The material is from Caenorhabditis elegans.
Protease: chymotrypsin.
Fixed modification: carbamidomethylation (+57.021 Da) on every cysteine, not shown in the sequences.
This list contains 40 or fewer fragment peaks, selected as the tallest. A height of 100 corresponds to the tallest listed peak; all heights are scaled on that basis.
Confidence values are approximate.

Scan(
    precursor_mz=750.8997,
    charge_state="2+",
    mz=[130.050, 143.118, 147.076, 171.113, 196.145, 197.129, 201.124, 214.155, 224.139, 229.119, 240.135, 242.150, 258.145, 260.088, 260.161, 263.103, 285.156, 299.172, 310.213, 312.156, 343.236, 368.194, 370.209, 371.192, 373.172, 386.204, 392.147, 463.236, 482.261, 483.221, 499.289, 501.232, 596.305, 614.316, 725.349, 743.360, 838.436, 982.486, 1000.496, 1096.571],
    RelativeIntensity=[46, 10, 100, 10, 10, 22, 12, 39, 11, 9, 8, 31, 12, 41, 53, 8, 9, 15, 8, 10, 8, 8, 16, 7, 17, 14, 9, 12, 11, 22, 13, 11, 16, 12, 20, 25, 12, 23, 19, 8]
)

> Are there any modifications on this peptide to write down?
No modification to report.

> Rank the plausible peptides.
* QISGDIELSGIQIQ (prob. 99%)

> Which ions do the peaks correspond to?
130.050	y1-NH3
143.118	int(GI-CO)
147.076	y1
171.113	int(GI)
201.124	int(IS)
214.155	a2
224.139	b2-H2O
229.119	int(DI)
240.135	int(ISG-H2O)
242.150	b2
258.145	int(ISG)
260.088	int(SGD)
260.161	y2
299.172	int(GIQ)
312.156	b3-NH3
368.194	b4-H2O
370.209	y3-H2O
371.192	y3-NH3
373.172	int(ISGD)
386.204	b4
483.221	b5-H2O
501.232	b5
596.305	b6-H2O
614.316	b6
725.349	b7-H2O
743.360	b7
838.436	b8-H2O
982.486	b10-H2O
1000.496	b10

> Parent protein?
32 kDa beta-galactoside-binding lectin (lec-1, P36573), residues 266 to 279.

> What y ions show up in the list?
y1 and y2.

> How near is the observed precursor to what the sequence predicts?
Calc. m/z 750.8988, error +1.1 ppm.